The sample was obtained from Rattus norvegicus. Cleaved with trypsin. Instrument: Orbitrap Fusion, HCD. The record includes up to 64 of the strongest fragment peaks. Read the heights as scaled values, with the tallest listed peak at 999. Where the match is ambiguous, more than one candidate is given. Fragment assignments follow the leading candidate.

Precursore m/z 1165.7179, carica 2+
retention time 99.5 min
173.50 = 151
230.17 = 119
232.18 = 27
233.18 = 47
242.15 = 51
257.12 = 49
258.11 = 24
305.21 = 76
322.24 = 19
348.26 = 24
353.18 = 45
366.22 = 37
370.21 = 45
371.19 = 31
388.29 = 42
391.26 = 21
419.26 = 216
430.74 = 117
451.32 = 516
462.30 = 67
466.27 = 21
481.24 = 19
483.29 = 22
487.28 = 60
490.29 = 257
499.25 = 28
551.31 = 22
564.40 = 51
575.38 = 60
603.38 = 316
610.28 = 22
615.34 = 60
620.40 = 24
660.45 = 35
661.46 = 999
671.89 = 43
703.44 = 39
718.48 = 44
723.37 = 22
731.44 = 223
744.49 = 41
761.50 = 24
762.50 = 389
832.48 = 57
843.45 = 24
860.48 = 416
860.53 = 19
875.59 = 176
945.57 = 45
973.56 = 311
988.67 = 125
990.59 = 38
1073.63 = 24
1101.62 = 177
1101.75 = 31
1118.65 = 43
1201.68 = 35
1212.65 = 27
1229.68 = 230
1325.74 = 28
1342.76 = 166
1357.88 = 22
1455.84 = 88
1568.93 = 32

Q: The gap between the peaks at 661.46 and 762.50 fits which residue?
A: The match is threonine (T): gap 101.04, residue mass 101.05.

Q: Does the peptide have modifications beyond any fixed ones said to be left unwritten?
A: Yes, the peptide has a TMTpro tag on the N-terminus and a TMTpro tag on K15.

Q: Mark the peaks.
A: y3 661.46, y1 451.32, b5 860.48, y4 762.50, b3 603.38, b6 973.56, b2 490.29, b8 1229.68, b4 731.44, b1 419.26, b7 1101.62, y5 875.59, b9 1342.76, y6 988.67, b10 1455.84, cleaved tag 305.21, a2 462.30, a3 575.38, a5 832.48, internal LQ 242.15, y2 564.40, internal QQ 257.12, internal LQE-H2O 353.18, internal LQQ 370.21, a6 945.57, y4-H2O 744.49, a4 703.44, a8 1201.68, b11 1568.93, internal LQE 371.19, y7 1101.75, internal QELQ 499.25, b9-NH3 1325.74, b8-NH3 1212.65, a7 1073.63, internal QE 258.11, b5-NH3 843.45, internal LQQI 483.29, y9 1357.88, a1 391.26

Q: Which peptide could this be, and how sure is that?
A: (+304.21)-NALQELQQIIITPIK(+304.21) (0.99)